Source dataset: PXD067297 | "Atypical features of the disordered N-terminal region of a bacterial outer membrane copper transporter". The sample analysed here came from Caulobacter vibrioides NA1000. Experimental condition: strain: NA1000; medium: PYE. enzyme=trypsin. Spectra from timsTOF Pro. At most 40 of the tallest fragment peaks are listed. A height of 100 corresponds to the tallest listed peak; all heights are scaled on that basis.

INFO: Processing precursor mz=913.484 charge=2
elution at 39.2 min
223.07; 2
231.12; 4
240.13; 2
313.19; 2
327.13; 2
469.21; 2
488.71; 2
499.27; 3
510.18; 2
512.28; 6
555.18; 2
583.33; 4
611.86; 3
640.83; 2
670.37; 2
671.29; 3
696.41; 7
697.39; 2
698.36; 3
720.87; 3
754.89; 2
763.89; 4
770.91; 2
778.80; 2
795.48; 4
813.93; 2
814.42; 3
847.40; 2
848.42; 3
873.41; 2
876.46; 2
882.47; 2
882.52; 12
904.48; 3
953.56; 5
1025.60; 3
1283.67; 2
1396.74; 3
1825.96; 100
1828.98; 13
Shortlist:
- ISVMGGEQAASVLATVHR [high]
Formula: C77H132N24O25S; Matched intensity: 65%; Backbone bonds with an ion: 7 of 17; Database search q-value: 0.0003; Protein match: Methylcrotonyl-CoA carboxylase carboxyl transferase subunit (CCNA_02252, A0A0H3CBL1); Location: 442-459; Protein's organism: Caulobacter vibrioides; Residues whose order the peaks leave open: I1-V3, G5-A9, A14-R18
Annotated peaks: 583.33 -> y5; 696.41 -> y6; 795.48 -> y7; 882.52 -> y8; 953.56 -> y9; 698.36 -> y14++; 763.89 -> y15++; 873.41 -> b9; 848.42 -> y17-NH3++; 904.48 -> parent-H2O++; 1825.96 -> parent